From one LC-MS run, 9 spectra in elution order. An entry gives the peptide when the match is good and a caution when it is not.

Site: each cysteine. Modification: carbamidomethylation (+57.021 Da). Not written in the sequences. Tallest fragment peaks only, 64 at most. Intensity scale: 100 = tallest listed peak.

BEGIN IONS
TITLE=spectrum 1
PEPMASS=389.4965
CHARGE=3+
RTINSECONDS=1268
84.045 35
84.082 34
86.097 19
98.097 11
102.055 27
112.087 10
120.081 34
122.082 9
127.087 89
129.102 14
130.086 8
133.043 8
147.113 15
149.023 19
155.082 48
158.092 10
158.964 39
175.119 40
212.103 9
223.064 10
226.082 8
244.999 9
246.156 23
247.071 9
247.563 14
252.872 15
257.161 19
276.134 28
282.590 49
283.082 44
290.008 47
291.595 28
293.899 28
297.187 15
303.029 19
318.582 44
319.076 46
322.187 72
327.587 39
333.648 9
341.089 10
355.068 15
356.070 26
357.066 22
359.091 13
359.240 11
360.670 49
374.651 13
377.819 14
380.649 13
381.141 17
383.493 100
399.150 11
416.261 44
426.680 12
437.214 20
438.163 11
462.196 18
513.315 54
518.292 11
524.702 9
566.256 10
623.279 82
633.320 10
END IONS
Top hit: ENAGEDPGLAR with a calcium ion in place of two protons (+37.947 Da) (unlocalised) - 90%
Labelled peaks: 175.119: y1, 246.156: y2, 359.240: y3, 416.261: y4, 513.315: y5, 257.161: y5++, 333.648: y6++, 426.680: y8++, 462.196: y9++, 158.092: y1-NH3, 226.082: b2-H2O, 102.055: a1, 383.493: parent-H2O+++, 84.045: E-H2O immonium, 86.097: L/I immonium, 112.087: R-NH3 immonium

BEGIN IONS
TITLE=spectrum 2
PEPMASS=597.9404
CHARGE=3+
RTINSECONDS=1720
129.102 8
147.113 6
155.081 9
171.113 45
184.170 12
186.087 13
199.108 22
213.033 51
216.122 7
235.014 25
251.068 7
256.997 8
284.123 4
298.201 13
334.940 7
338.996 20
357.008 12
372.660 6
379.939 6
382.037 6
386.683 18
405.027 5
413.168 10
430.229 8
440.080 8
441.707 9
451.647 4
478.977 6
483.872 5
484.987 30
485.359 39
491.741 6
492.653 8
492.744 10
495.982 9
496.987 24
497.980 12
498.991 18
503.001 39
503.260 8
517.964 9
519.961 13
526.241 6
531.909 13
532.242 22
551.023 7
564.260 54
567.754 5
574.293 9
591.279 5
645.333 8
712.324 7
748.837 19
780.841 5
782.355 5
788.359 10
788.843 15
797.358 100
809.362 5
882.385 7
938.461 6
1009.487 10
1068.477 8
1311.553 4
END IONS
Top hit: TPPGEELADSQAAGGNQK + a sodium ion in place of a proton (+21.982 Da) (site open) - 40%
Labelled peaks: 147.113: y1, 503.260: y5, 574.293: y6, 645.333: y7, 1068.477: y11, 591.279: y12++, 748.837: y15++, 797.358: y16++, 531.909: y16+++, 564.260: y17+++, 199.108: b2, 129.102: y1-H2O, 788.359: y16-H2O++, 788.843: y16-NH3++, 171.113: a2, 186.087: internal-AGG, 284.123: internal-PGE, 413.168: internal-PGEE, 532.242: y16+++ 13C

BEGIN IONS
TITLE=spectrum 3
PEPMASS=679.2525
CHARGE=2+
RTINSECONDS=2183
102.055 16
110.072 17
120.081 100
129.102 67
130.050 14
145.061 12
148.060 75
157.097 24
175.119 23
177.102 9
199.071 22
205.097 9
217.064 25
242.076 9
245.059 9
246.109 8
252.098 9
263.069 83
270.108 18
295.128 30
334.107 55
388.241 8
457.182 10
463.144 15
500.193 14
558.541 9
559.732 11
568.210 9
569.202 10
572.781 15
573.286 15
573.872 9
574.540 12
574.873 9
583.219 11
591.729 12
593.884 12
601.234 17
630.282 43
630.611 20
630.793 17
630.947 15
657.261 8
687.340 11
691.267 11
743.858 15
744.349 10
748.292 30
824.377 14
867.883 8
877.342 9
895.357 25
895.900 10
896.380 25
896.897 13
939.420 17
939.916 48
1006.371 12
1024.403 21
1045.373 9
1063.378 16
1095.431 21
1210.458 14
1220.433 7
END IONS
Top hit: M[+15.9949]DAEFGHDSGFE - 99%
Labelled peaks: 148.060: y1, 295.128: y2, 691.267: y6, 748.292: y7, 895.357: y8, 1024.403: y9, 1095.431: y10, 263.069: b2, 334.107: b3, 463.144: b4, 1063.378: b10, 130.050: y1-H2O, 877.342: y8-H2O, 199.071: b2-CH4SO, 245.059: b2-H2O, 270.108: b3-CH4SO, 1045.373: b10-H2O, 145.061: internal-SG, 177.102: internal-FG-CO, 205.097: internal-FG, 457.182: internal-FGHD, 102.055: E immonium, 110.072: H immonium, 120.081: F immonium

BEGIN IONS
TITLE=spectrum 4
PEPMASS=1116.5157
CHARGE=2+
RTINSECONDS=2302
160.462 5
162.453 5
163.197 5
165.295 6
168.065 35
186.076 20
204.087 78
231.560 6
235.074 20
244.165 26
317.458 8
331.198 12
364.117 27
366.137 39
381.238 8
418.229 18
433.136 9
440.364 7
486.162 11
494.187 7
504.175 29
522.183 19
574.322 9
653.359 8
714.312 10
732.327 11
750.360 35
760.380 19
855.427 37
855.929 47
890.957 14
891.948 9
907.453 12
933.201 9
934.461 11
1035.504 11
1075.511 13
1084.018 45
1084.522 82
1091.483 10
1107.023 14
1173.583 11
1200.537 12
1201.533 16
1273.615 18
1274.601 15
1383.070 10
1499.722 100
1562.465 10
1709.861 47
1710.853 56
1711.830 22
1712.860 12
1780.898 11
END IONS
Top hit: M[+15.9949]SESAPLPETHQFGEGVSSPK isolated at M+1 - 99%
Labelled peaks: 244.165: y2, 331.198: y3, 418.229: y4, 574.322: y6, 760.380: y8, 907.453: y9, 1035.504: y10, 1273.615: y12, 1499.722: y14, 750.360: y14++, 1709.861: y16, 855.427: y16++, 1780.898: y17, 890.957: y17++, 934.461: y18++, 235.074: b2, 364.117: b3, 522.183: b5, 732.327: b7, 433.136: b4-H2O, 504.175: b5-H2O, 714.312: b7-H2O, 494.187: a5, 1084.018: parent-CH4SO++, 1107.023: parent-H2O++, 855.929: y16++ 13C, 1084.522: parent-CH4SO++ 13C, 1710.853: y16 13C

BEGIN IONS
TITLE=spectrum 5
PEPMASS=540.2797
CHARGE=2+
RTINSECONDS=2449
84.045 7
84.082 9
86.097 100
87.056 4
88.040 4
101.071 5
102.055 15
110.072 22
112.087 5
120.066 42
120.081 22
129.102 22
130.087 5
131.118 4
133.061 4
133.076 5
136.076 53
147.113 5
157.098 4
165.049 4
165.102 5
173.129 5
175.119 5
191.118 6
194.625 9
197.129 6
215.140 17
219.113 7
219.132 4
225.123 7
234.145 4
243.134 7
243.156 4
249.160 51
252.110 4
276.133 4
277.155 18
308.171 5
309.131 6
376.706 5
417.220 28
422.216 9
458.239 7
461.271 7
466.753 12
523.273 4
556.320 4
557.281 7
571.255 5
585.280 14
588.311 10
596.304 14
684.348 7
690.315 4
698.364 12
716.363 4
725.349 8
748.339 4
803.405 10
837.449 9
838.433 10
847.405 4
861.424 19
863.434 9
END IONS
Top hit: LYLGHNYVT - 95%
Labelled peaks: 120.066: y1, 219.132: y2, 690.315: y6, 803.405: y7, 277.155: b2, 698.364: b6, 861.424: b7, 102.055: y1-H2O, 422.216: b7-H2O++, 249.160: a2, 252.110: internal-HN, 308.171: internal-LGH, 309.131: internal-GHN, 86.097: L/I immonium, 87.056: N immonium, 110.072: H immonium, 136.076: Y immonium

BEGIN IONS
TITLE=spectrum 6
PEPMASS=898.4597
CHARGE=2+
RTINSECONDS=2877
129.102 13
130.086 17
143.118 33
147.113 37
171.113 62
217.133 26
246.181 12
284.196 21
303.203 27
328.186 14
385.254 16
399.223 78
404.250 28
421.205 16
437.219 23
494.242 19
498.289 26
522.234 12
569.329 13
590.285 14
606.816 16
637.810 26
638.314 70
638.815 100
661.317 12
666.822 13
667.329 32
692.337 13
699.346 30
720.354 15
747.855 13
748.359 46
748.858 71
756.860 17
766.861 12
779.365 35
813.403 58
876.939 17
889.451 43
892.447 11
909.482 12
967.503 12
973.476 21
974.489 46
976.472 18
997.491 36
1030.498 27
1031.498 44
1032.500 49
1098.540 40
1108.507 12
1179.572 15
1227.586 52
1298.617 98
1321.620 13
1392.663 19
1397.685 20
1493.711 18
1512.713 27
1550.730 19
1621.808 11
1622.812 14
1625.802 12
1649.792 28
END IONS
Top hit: AVLDVAETGTEAAAATGVK and a sodium ion in place of a proton (+21.982 Da), position not fixed by the fragments - 90%
Labelled peaks: 147.113: y1, 246.181: y2, 303.203: y3, 404.250: y4, 997.491: y11, 1098.540: y12, 1227.586: y13, 1298.617: y14, 1397.685: y15, 699.346: y15++, 1512.713: y16, 756.860: y16++, 1625.802: y17, 813.403: y17++, 171.113: b2, 284.196: b3, 399.223: b4, 498.289: b5, 569.329: b6, 1108.507: b11, 1321.620: b14, 1392.663: b15, 1493.711: b16, 1550.730: b17, 1649.792: b18, 129.102: y1-H2O, 130.086: y1-NH3, 747.855: y16-H2O++, 143.118: a2, 1621.808: a18, 889.451: parent-H2O++, 328.186: internal-VLD, 1622.812: a18 13C

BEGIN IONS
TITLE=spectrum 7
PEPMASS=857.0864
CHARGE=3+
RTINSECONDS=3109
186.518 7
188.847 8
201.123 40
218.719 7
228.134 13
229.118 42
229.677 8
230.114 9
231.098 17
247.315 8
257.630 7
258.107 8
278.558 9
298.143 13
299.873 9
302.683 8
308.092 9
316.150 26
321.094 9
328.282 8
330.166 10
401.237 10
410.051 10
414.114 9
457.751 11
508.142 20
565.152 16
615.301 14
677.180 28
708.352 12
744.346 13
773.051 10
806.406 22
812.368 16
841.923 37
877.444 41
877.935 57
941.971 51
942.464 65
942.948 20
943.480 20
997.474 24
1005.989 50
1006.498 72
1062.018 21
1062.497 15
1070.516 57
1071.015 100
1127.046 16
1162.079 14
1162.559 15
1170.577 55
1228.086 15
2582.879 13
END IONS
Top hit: VESLEQEAANERQQLVETHMAR isolated at M+1 - 99%
Labelled peaks: 257.630: y4++, 615.301: y5, 744.346: y6, 806.406: y13++, 841.923: y14++, 877.444: y15++, 941.971: y16++, 1005.989: y17++, 1070.516: y18++, 1127.046: y19++, 1170.577: y20++, 229.118: b2, 316.150: b3, 997.474: y17-NH3++, 1062.018: y18-NH3++, 1162.079: y20-NH3++, 298.143: b3-H2O, 201.123: a2, 230.114: internal-EQ-CO, 231.098: internal-ET, 258.107: internal-EQ, 330.166: internal-ESL, 1006.498: y17++ 13C, 1071.015: y18++ 13C

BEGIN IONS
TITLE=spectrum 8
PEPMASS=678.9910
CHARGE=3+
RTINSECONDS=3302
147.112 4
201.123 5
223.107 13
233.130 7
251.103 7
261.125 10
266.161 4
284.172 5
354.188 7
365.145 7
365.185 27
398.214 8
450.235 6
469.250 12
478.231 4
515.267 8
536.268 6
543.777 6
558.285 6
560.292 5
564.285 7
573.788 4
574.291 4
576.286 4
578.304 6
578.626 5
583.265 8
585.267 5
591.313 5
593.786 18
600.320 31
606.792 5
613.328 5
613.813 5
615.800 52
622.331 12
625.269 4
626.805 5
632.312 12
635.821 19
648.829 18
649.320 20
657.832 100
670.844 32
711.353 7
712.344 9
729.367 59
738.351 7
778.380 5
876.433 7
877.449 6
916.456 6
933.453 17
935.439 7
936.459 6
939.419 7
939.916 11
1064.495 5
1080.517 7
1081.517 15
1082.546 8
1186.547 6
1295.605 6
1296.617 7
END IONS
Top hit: YSNIM[+15.9949]ISQFGFPYANHK isolated at M+2 - 99%
Labelled peaks: 147.112: y1, 284.172: y2, 398.214: y3, 469.250: y4, 632.312: y5, 729.367: y6, 365.185: y6++, 876.433: y7, 933.453: y8, 1080.517: y9, 1295.605: y11, 778.380: y13++, 935.439: y16++, 251.103: b2, 365.145: b3, 478.231: b4, 625.269: b5, 738.351: b6, 266.161: y2-H2O, 712.344: y6-NH3, 223.107: a2, 450.235: a4, 583.265: internal-PYANH, 1081.517: y9 13C, 1296.617: y11 13C

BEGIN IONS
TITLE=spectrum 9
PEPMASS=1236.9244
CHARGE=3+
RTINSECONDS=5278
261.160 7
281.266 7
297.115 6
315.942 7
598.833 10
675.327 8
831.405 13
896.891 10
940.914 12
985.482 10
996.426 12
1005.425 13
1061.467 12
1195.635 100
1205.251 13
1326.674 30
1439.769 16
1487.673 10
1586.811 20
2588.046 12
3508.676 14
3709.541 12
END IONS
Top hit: TSYDILYHTDFESGYSEIFLMPLWTSYTISK isolated at M+1 - 60%
Labelled peaks: 985.482: y8, 1195.635: y10, 1326.674: y11, 1439.769: y12, 1586.811: y13, 896.891: b15++, 1061.467: b18++, 675.327: b6-H2O, 261.160: internal-IF

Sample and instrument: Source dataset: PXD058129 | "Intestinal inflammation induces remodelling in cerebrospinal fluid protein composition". Sampled organism(s): Mus musculus. CSF (20 µL) enriched with PreOmics ENRICH-iST kit, trypsin digestion, desalting; EASY-nLC 1000 C18 column, 100 min gradient, Q Exactive data-dependent acquisition, label-free. Recorded for this sample: material: cerebrospinal fluid; extract: ENRICH-iST bead enrichment. Proteins were digested with trypsin. Mass spectrometer: Q Exactive.